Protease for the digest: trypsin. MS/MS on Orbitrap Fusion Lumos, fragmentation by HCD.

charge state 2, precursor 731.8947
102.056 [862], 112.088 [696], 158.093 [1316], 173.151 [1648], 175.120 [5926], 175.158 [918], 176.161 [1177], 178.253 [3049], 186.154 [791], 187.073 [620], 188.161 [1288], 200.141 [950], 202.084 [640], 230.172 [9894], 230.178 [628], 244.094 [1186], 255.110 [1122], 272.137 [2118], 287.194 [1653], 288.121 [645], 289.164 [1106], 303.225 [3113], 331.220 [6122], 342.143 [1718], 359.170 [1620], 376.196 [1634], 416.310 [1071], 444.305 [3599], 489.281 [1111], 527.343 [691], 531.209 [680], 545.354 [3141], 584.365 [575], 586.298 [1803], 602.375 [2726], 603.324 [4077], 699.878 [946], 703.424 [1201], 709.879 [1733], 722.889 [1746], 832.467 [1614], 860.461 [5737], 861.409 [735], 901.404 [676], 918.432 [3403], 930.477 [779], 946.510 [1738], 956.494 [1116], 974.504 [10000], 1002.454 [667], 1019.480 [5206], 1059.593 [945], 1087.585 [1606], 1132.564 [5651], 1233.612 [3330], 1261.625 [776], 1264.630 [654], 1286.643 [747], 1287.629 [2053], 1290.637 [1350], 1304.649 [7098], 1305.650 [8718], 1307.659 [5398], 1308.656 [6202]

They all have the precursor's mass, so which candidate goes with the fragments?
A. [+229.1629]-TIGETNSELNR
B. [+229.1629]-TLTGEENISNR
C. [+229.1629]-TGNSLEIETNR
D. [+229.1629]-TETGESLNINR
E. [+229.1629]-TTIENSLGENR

Selected: B, [+229.1629]-TLTGEENISNR.

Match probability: 99%
Peak assignments: 175.120 -> y1, 289.164 -> y2, 376.196 -> y3, 489.281 -> y4, 603.324 -> y5, 861.409 -> y7, 918.432 -> y8, 1019.480 -> y9, 1132.564 -> y10, 331.220 -> b1, 444.305 -> b2, 545.354 -> b3, 602.375 -> b4, 860.461 -> b6, 974.504 -> b7, 1087.585 -> b8, 158.093 -> y1-NH3, 272.137 -> y2-NH3, 359.170 -> y3-NH3, 586.298 -> y5-NH3, 901.404 -> y8-NH3, 1002.454 -> y9-NH3, 527.343 -> b3-H2O, 584.365 -> b4-H2O, 956.494 -> b7-H2O, 303.225 -> a1, 416.310 -> a2, 832.467 -> a6, 946.510 -> a7, 1059.593 -> a8, 722.889 -> precursor-H2O++, 187.073 -> internal GE, 202.084 -> internal SN, 244.094 -> internal EN, 288.121 -> internal TGE, 102.056 -> imm E, 112.088 -> imm R-NH3, 230.172 -> cleaved tag